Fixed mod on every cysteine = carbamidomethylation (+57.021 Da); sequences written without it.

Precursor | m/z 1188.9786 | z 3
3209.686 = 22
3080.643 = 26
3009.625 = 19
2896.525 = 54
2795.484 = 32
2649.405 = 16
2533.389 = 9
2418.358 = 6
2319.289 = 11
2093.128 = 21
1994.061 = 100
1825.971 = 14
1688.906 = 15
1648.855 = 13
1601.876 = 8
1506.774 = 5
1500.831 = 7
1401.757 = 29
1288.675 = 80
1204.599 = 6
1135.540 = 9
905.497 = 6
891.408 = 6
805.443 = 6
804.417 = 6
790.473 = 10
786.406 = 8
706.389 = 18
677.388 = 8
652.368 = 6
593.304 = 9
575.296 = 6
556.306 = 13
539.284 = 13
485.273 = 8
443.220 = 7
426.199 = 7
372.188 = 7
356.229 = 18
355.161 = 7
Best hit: IAK(carb)EALTFDDVLLVPAHSTVLPNTADLSTQLTK
Confidence: strong
Error: +1.5 ppm
Explained intensity: 80%
Bonds covered: 19 of 32
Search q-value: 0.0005
Species: Enterobacter cloacae
Precursor neutral mass: 3563.914 Da
Stretches of unproven order: I1-K3, F8-D9, P15-A16, P22-A25, S28-K33
Explained peaks:
677.388  y6+
790.473  y7+ +L
905.497  y8+ +D
1288.675  y12+
1401.757  y13+ +L
1500.831  y14+ +V
1601.876  y15+ +T
1688.906  y16+ +S
1825.971  y17+ +H
1994.061  y19+ +PA
2093.128  y20+ +V
2319.289  y22+ +LL
2418.358  y23+ +V
2533.389  y24+ +D
2795.484  y26+ +FD
2896.525  y27+ +T
3009.625  y28+ +L
3080.643  y29+ +A
3209.686  y30+ +E
356.229  b3+ +IAK(carb)
485.273  b4+ +E
556.306  b5+ +A
652.368  b6-NH3+
372.188  int(AK(carb)E)
593.304  int(PAHSTV)

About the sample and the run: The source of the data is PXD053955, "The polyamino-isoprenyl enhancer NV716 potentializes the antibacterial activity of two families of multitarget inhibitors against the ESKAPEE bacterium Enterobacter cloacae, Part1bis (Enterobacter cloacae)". The sample was sourced from Enterobacter cloacae. Experimental condition: strain: ATCC 23355; material: cell lysate; extract: streptavidin enrichment of click-labelled proteins. The proteins had been digested by trypsin. Which instrument? Q Exactive Plus. Peaks come from MaxQuant's processed lists, in which most multiply charged fragments are given as 1+.